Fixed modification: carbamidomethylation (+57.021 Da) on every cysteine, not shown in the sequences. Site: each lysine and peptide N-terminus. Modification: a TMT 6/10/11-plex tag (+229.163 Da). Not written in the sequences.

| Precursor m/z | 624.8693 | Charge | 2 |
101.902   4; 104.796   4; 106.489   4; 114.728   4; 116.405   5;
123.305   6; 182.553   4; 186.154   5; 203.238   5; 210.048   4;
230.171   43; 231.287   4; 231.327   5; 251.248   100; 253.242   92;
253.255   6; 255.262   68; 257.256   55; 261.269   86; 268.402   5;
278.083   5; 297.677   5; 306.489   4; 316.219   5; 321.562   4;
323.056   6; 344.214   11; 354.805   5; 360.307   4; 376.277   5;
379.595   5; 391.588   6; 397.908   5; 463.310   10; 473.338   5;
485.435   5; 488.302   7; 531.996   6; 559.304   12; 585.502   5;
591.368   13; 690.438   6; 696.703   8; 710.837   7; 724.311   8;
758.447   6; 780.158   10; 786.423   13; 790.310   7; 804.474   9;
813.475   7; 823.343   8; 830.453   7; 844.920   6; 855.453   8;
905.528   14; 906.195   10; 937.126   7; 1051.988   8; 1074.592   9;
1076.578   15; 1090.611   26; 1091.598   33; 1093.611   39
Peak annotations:
| m/z | ion |
|---|---|
| 376.277 | y1+ |
| 463.310 | y2+ |
| 591.368 | y3+ |
| 690.438 | y4+ |
| 804.474 | y5+ |
| 905.528 | y6+ |
| 344.214 | b1+ |
| 559.304 | b3+ |
| 786.423 | b5+ |
| 855.453 | b6-H2O+ |
| 316.219 | a1+ |
| 230.171 | intact tag |
Rank 1: NTNVQSK
Estimated confidence: strong
Mods: only the fixed ones | Elemental formula: C47[13C]8H95N13[15N]2O17 | Monoisotopic mass: 1247.7239 Da | Precursor error: +0.1 ppm | Intensity explained: 16% | Neutral mass: 1247.724 Da | Stretches of unproven order: none

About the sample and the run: The sample originates from Mytilus galloprovincialis. Recorded for this sample: run type: fraction series; material: gills; mixed conditions: control, solvent control (acetone) and TDCPP 10 µg/L at 7 and 28 days; extract: high pH reversed-phase peptide fraction; fraction: fraction 5. The peptides come from proteins digested with trypsin. Spectra were acquired on LTQ Orbitrap Elite.